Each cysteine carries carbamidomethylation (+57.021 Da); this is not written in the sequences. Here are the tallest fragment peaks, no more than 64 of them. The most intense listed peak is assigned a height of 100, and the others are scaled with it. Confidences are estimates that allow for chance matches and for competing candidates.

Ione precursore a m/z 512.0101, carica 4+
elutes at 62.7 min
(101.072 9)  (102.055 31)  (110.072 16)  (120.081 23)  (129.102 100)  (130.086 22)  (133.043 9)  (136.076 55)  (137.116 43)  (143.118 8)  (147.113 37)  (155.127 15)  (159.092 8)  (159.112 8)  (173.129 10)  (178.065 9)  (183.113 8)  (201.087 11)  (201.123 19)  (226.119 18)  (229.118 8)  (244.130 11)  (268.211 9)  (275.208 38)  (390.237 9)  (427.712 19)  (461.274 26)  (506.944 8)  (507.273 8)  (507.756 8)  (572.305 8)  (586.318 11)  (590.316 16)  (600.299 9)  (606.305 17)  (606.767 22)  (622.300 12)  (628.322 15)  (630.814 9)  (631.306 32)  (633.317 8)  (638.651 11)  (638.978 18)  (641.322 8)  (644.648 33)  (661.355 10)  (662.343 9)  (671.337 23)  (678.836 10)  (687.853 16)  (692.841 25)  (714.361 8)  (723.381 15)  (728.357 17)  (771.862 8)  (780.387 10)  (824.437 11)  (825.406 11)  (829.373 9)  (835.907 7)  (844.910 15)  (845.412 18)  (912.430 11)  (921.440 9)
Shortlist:
1) LDKENALDRAEQ(deam)AEADKK (confidence 0.50)
2) LDKENAIDRAEQ(deam)AEADKK (confidence 0.50)
Fragment ions (top candidate): imm(E) = 102.055 | y1-H2O = 129.102 | y1-NH3 = 130.086 | y1 = 147.113 | internal AE = 201.087 | a2 = 201.123 | b2 = 229.118 | internal DK = 244.130 | y2 = 275.208 | y3 = 390.237 | y4 = 461.274 | parent-NH3++++ = 507.756 | y5-H2O = 572.305 | y5 = 590.316 | b5 = 600.299 | y16+++ = 606.305 | y11-H2O++ = 622.300 | b11++ = 628.322 | y11++ = 631.306 | y17+++ = 644.648 | y6 = 661.355 | b6 = 671.337 | y12-H2O++ = 678.836 | y12++ = 687.853 | b12++ = 692.841 | y13-H2O++ = 714.361 | b13++ = 728.357 | y14++ = 780.387 | y15-H2O++ = 835.907 | y15++ = 844.910 | y15++ isotope = 845.412

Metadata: This one is from Homo sapiens. Recorded for this sample: material: prostate tissue, FFPE radical prostatectomy; extract: whole cell protein extract, FASP digest; method: super-SILAC spike-in, SAX fractionation, Q Exactive. Peptides were generated by digestion with trypsin. Ions fragmented via HCD.